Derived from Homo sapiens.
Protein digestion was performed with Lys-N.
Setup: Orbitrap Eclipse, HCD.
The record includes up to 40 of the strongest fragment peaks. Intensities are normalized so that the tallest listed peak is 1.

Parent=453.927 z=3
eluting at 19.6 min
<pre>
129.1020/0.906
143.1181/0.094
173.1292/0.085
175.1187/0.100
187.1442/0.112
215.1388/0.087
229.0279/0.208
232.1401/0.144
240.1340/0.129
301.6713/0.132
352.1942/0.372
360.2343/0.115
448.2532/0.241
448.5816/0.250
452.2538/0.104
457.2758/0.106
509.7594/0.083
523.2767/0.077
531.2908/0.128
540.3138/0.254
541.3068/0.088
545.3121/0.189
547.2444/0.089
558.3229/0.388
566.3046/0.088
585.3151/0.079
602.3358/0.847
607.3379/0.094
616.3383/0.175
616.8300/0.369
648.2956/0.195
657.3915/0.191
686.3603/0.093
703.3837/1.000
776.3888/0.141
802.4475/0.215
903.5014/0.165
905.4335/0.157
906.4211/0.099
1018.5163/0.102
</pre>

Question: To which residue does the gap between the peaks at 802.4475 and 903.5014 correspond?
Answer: Measured gap 101.0539 versus residue mass 101.0477: a match to threonine (T).

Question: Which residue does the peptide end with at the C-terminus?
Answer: Arginine (R)

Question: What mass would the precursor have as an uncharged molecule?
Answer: It comes to 1358.759 Da, via (m/z − 1.00728) × 3.

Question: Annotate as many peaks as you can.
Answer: 703.38 is y7, 602.34 is y6, 558.32 is b6, 352.19 is y7++, 540.31 is b6-H2O, 448.25 is parent-NH3+++, 802.45 is y8, 657.39 is b7, 545.31 is y5, 616.34 is y13++, 903.50 is y9, 232.14 is y2, 301.67 is y6++, 531.29 is y11++, 360.23 is y3, 457.28 is b5, 452.25 is y9++, 175.12 is y1, 607.34 is y13-H2O++, 686.36 is y7-NH3

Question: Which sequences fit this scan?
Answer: KGLSATVTGGQKGR [0.99]

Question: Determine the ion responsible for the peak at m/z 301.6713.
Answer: That's y6++ at m/z 301.6713, in other words the last 6 residues (GGQKGR), charge 2+.

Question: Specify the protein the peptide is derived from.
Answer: Myelin proteolipid protein (PLP1, P60201), residues 111 to 124.

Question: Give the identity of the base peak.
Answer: m/z 703.3837: y7, the last 7 residues (TGGQKGR), charge 1+.